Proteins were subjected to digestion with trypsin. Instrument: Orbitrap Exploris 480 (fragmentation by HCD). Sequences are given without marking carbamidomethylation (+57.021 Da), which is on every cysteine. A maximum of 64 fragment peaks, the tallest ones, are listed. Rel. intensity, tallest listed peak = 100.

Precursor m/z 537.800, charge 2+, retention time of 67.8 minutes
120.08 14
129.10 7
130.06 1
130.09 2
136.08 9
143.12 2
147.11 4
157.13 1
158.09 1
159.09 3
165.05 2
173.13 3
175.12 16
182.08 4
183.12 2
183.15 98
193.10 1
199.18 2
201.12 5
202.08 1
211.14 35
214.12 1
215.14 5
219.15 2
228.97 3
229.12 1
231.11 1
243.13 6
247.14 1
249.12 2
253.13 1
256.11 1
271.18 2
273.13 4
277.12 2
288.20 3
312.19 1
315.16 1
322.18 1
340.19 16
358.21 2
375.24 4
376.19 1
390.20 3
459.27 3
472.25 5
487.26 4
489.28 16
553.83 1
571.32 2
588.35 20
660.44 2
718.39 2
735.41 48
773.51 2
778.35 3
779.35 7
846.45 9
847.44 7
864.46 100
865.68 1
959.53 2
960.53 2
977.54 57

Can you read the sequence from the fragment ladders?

Precursor m/z = 537.800, charge = 2+, neutral mass = 1073.585 Da.

y series, C-terminal end first, starting from the mass of water plus a proton (19.018):
y1 175.12: +156.10 = R
y2 288.20: +113.08 = L/I
y3 375.24: +87.04 = S
y4 489.28: +114.04 = N
y5 588.35: +99.07 = V
y6 735.41: +147.06 = F
y7 864.46: +129.05 = E
y8 977.54: +113.08 = L/I
The last y ion falls 97.05 short of MH+, which corresponds to P

We read the b series from the N-terminus, starting from a proton (1.007):
b2 211.14: +210.13 = possibly L/I + P
b3 340.19: +129.05 = E
b4 487.26: +147.07 = F

Sequence matched: PLEFVNSIR (theoretical mass 1073.587 Da). The mass differences alone cannot distinguish L from I.

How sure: 99%
Peaks accounted for:
mz,ion
120.08,imm(F)
158.09,y_1-NH3
173.13,int. SI-CO
175.12,y_1
183.15,a_2
201.12,int. SI
202.08,int. NS
211.14,b_2
214.12,int. VN
215.14,int. LE-CO
219.15,int. FV-CO
243.13,int. LE
247.14,int. FV
249.12,int. EF-CO
271.18,y_2-NH3
277.12,int. EF
288.20,y_2
312.19,a_3
315.16,int. NSI
322.18,b_3-H2O
340.19,b_3
358.21,y_3-NH3
375.24,y_3
376.19,int. EFV
390.20,int. LEF
472.25,y_4-NH3
487.26,b_4
489.28,y_4
571.32,y_5-NH3
588.35,y_5
718.39,y_6-NH3
735.41,y_6
846.45,y_7-H2O
847.44,y_7-NH3
864.46,y_7
959.53,y_8-H2O
977.54,y_8